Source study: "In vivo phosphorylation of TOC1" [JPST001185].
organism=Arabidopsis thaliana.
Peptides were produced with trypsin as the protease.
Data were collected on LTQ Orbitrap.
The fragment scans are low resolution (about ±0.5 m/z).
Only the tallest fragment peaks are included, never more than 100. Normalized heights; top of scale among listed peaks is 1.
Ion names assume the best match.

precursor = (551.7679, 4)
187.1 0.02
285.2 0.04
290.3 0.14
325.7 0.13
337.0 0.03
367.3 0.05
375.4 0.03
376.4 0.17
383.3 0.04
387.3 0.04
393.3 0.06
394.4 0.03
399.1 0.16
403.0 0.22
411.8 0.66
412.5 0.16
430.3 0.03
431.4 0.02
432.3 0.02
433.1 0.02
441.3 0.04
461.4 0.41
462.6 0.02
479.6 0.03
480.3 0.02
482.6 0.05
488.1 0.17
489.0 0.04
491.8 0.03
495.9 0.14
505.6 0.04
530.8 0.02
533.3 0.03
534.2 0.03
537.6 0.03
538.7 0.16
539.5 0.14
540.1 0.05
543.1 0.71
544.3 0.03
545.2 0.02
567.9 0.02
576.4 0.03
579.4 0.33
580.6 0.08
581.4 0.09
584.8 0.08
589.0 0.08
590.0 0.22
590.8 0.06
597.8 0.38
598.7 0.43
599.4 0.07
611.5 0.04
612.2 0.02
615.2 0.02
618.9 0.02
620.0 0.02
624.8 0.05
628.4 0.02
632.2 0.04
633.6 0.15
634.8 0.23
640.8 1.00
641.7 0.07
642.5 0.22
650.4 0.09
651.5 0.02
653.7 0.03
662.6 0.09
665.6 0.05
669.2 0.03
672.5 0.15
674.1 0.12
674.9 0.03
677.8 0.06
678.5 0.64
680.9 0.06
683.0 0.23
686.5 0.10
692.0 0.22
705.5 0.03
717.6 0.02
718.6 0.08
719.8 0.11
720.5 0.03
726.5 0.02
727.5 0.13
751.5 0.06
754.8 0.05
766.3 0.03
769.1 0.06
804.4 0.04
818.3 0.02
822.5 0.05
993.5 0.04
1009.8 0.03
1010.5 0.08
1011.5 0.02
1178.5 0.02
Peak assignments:
- y3 +HAR, 383.3
- y5 +PV, 579.4
- y5^2+, 290.3
- y6 +A, 650.4
- y6^2+, 325.7
- y7 +T, 751.5
- y7^2+, 376.4
- y8 +A, 822.5
- y8^2+, 411.8
- y9^2+ +V, 461.4
- y11^2+ +WS, 597.8
- y11^3+, 399.1
- y12^2+ +E, 662.6
- y13^2+ +N(+0.98), 719.8
- y17^3+, 640.8
- y18^3+ +L, 678.5
- b3 +GNL, 285.2
- b7, 766.3
- b9 +N(+0.98)E, 1010.5
- b10^2+ +W, 598.7
- b11^2+ +S, 642.5
- b12^2+ +V, 692.0
- b13^2+ +A, 727.5
- y10-18^2+, 495.9
- b12-18^2+, 683.0
- b13-18^2+, 718.6
- y5 isotope, 580.6
- y6 isotope, 651.5
- b9 isotope, 1011.5
Best candidate: GNLSHQEN(+0.98)EWSVATAPVHAR
Confidence: probable
Other candidates: GN(+0.98)LSHQENEWSVATAPVHAR (unlikely)
Same sequence; the site is what is uncertain.
Modified residues: deamidation on N8 | Calculated monoisotopic mass: 2203.0406 Da | Precursor mass error: +0.8 ppm | Intensity explained: 57% | Species: Arabidopsis thaliana | Residues the ladder does not order: G1-N2, S4-E7, P16-V17, H18-R20